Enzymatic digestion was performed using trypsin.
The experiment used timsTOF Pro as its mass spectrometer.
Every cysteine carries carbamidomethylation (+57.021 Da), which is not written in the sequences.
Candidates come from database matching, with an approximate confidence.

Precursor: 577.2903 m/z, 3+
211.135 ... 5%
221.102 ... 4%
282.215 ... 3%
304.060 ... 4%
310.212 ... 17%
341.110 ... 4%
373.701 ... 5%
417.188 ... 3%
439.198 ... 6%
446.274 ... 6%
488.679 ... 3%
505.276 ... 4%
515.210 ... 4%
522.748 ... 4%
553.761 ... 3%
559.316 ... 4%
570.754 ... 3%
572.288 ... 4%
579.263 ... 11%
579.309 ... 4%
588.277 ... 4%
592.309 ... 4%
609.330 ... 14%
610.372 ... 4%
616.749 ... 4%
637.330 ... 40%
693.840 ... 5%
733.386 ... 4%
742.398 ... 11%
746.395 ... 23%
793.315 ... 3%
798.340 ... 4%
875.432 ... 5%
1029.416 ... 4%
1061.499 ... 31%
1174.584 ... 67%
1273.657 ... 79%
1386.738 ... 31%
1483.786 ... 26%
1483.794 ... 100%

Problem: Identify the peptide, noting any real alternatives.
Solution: MDPLVIGEEHYTVAR, probability 0.99

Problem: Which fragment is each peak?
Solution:
int(PLV)	310.212
y6^2	373.701
b4-H2O	439.198
y4	446.274
y5-NH3	592.309
y5	609.330
y11^2	637.330
y13-H2O^2	733.386
y13^2	742.398
y6	746.395
y7	875.432
y9	1061.499
y10	1174.584
y11	1273.657
y12	1386.738
y13	1483.794

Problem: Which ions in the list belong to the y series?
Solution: y4, y5, y6, y7, y9, y10, y11, y12 and y13.